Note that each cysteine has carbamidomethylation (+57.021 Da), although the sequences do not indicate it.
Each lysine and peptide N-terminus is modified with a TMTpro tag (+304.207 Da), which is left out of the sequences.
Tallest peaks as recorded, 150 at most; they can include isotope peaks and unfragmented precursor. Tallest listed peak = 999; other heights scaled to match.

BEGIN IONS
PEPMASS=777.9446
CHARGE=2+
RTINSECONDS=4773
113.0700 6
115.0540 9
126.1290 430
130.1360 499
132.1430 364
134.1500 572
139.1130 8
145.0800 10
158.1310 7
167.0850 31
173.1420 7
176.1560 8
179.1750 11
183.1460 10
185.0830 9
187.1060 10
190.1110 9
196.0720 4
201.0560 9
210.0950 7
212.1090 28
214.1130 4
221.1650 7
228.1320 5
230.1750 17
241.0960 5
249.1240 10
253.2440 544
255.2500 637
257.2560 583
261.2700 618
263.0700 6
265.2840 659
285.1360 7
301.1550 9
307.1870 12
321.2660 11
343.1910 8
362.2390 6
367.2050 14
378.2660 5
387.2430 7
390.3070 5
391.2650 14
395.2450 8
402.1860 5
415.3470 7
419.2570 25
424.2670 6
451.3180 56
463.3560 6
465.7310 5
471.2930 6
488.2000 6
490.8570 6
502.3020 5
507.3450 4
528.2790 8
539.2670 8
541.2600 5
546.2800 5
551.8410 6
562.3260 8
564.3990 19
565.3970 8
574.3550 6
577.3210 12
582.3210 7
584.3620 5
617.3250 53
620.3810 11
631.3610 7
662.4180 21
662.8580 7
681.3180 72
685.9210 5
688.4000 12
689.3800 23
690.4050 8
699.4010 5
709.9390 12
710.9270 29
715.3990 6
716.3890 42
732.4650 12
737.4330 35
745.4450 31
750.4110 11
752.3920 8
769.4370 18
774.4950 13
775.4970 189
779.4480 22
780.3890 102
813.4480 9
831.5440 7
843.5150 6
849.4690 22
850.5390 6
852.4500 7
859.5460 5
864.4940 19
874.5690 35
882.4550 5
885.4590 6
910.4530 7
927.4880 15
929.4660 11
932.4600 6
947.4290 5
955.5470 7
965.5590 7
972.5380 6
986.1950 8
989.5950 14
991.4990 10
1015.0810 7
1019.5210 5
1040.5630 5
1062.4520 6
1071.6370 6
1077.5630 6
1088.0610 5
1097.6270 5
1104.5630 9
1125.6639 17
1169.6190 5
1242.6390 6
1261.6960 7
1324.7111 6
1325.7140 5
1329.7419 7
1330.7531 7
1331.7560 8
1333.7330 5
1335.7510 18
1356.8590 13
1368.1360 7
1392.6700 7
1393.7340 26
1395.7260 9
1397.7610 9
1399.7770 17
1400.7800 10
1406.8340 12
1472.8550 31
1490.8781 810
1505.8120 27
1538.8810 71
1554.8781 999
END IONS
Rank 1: NM[Oxidation]DVPNIK (fairly confident)
Modifications: oxidation on M2
Calculated mass: 1553.8733 Da
Bonds covered: 6 of 7
Specificity: one end was not made by the enzyme
Fragment annotation:
mz,ion
451.3180,y1 +K
564.3990,y2 +I
775.4970,y4 +PN
874.5690,y5 +V
989.5950,y6 +D
419.2570,b1 +N
681.3180,b3 +M[Oxidation]D
780.3890,b4 +V
1104.5630,b7 +PNI
617.3250,b3-64
716.3890,b4-64
927.4880,b6-64
1040.5630,b7-64
391.2650,a1
752.3920,a4
769.4370,precursor-17^2
1554.8781,precursor
126.1290,tag reporter
130.1360,tag reporter
132.1430,tag reporter
134.1500,tag reporter
565.3970,y2+i

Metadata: Species: Cricetulus griseus. Sample conditions: run type: fraction series; strain: CHO-K1 GS; material: cells; extract: tryptic peptides, high pH reversed-phase fraction; fraction: fraction 3. Proteolytic enzyme: trypsin. The mass spectrometer used for acquisition was timsTOF Pro.